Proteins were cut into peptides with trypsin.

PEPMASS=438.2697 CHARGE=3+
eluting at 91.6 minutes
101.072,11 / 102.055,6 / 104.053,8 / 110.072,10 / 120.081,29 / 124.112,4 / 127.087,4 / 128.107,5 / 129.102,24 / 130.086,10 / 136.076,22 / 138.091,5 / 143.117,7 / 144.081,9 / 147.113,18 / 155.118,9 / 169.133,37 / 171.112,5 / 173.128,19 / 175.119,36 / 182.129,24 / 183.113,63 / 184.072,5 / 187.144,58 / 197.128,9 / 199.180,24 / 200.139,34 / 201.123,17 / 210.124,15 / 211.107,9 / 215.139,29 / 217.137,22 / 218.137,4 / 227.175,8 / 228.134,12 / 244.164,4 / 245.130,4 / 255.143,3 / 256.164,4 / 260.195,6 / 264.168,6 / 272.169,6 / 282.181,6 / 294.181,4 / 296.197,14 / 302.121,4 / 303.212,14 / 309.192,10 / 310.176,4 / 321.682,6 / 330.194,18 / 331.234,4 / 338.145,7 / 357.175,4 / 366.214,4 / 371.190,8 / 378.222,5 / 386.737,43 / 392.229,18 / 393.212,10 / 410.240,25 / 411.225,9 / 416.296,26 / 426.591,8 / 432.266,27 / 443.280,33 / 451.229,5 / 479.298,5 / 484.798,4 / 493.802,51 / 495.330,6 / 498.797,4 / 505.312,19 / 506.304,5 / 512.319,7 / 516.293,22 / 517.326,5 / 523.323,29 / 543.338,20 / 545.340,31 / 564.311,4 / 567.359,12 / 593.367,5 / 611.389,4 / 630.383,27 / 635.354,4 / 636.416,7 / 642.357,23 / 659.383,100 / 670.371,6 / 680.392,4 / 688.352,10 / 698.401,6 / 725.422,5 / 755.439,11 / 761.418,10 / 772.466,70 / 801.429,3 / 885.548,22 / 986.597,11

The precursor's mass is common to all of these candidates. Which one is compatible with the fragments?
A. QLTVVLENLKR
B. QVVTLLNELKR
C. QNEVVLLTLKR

Answer: B

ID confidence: 99%
Ion assignments: 175.12 y1 | 303.21 y2 | 416.30 y3 | 545.34 y4 | 659.38 y5 | 330.19 y5^2+ | 772.47 y6 | 386.74 y6^2+ | 885.55 y7 | 443.28 y7^2+ | 986.60 y8 | 493.80 y8^2+ | 543.34 y9^2+ | 228.13 b2 | 264.17 y4-H2O^2+ | 642.36 y5-NH3 | 321.68 y5-NH3^2+ | 755.44 y6-NH3 | 378.22 y6-NH3^2+ | 484.80 y8-H2O^2+ | 210.12 b2-H2O | 211.11 b2-NH3 | 309.19 b3-H2O | 310.18 b3-NH3 | 410.24 b4-H2O | 411.23 b4-NH3 | 523.32 b5-H2O | 101.07 a1 | 200.14 a2 | 432.27 parent-H2O^3+ | 173.13 VT-CO internal | 183.11 VT-H2O internal | 187.14 TL-CO internal | 197.13 TL-H2O internal | 199.18 LL-CO internal | 201.12 VT internal | 215.14 TL internal | 227.18 LL internal | 357.18 LNE internal | 102.06 Imm-E
Probably mixed in: EHALLAYTLGVK [z=3] - 147.11 y1 | 338.15 b3 | 451.23 b4 | 564.31 b5 | 635.35 b6 | 680.39 y6